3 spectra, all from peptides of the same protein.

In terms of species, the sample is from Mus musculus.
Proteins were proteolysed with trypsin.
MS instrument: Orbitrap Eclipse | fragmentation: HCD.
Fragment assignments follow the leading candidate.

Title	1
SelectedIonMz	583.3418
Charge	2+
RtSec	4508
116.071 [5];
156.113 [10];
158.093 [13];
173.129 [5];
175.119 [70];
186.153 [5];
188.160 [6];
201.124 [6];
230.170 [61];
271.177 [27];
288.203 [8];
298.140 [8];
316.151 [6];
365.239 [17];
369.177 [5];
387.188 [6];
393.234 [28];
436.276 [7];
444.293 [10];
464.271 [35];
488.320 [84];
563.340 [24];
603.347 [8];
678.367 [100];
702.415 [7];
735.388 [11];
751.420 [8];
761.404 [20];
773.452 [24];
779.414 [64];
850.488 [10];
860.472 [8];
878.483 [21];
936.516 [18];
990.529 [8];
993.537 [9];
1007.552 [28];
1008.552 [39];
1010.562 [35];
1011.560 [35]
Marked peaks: 175.119 (y1 +R) | 288.203 (y2 +L) | 488.320 (y4 +TV) | 603.347 (y5 +D) | 702.415 (y6 +V) | 773.452 (y7 +A) | 393.234 (b1 +(tmt)-Y) | 464.271 (b2 +A) | 563.340 (b3 +V) | 678.367 (b4 +D) | 779.414 (b5 +T) | 878.483 (b6 +V) | 158.093 (y1-NH3) | 271.177 (y2-NH3) | 761.404 (b5-H2O) | 860.472 (b6-H2O) | 365.239 (a1) | 436.276 (a2) | 751.420 (a5) | 850.488 (a6) | 173.129 (internal TV-CO) | 201.124 (internal TV) | 298.140 (internal VDT-H2O) | 316.151 (internal VDT) | 387.188 (internal AVDT) | 230.170 (intact tag)
Likeliest peptide: (tmt)-YAVDTVLR
Estimated probability: 0.99

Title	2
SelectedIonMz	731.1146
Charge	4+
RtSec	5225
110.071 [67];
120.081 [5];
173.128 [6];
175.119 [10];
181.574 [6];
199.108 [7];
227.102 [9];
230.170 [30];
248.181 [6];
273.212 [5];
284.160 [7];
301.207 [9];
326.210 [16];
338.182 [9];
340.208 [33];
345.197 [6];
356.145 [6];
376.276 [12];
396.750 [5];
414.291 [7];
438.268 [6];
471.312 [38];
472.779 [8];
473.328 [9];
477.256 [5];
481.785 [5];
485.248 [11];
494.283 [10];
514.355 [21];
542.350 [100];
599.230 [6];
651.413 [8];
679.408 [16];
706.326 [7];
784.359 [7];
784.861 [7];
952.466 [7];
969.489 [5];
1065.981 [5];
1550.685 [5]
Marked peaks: 175.119 (y1 +R) | 338.182 (y2 +Y) | 494.283 (y3 +R) | 969.489 (y7) | 485.248 (y7++) | 784.359 (y12++) | 301.207 (b1 +(tmt)-A) | 414.291 (b2 +L) | 471.312 (b3 +G) | 542.350 (b4 +A) | 679.408 (b5 +H) | 340.208 (b5++) | 396.750 (b6++ +L) | 477.256 (y3-NH3) | 706.326 (y5-NH3) | 952.466 (y7-NH3) | 1550.685 (y12-NH3) | 438.268 (b7-H2O++) | 481.785 (b8-H2O++) | 273.212 (a1) | 514.355 (a4) | 651.413 (a5) | 199.108 (internal TP) | 227.102 (internal PE) | 356.145 (internal PEE) | 599.230 (internal PEEQD) | 110.071 (immonium H) | 120.081 (immonium F) | 230.170 (intact tag) | 784.861 (y12++ isotope)
Likeliest peptide: (tmt)-ALGAHLTSIC(cam)TPEEQDFVNDRYR
Estimated probability: 0.99

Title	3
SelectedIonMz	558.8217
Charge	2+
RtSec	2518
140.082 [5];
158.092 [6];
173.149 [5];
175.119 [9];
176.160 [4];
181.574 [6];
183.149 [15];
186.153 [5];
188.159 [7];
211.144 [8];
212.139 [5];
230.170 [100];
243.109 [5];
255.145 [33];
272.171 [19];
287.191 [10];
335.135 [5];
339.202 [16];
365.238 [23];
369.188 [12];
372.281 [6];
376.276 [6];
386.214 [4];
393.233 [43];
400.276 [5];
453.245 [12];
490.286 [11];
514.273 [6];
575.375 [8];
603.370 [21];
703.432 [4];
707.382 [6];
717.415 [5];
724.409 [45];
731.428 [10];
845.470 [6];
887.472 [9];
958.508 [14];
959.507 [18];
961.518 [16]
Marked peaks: 175.119 (y1 +R) | 272.171 (y2 +P) | 386.214 (y3 +N) | 514.273 (y4 +Q) | 724.409 (y6 +PI) | 393.233 (b1 +(tmt)-Y) | 490.286 (b2 +P) | 603.370 (b3 +I) | 731.428 (b4 +Q) | 845.470 (b5 +N) | 158.092 (y1-NH3) | 255.145 (y2-NH3) | 369.188 (y3-NH3) | 707.382 (y6-NH3) | 365.238 (a1) | 575.375 (a3) | 703.432 (a4) | 183.149 (internal PI-CO) | 211.144 (internal PI) | 243.109 (internal QN) | 339.202 (internal PIQ) | 453.245 (internal PIQN) | 230.170 (intact tag)
Likeliest peptide: (tmt)-YPIQNPR
Estimated probability: 0.99

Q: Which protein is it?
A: Brevican core protein (Bcan, Q61361).

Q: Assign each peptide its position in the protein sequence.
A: YPIQNPR (214-220), ALGAHLTSICTPEEQDFVNDRYR (694-716), YAVDTVLR (810-817).

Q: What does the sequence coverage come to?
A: Sequence coverage is 4% (38 of 883 residues).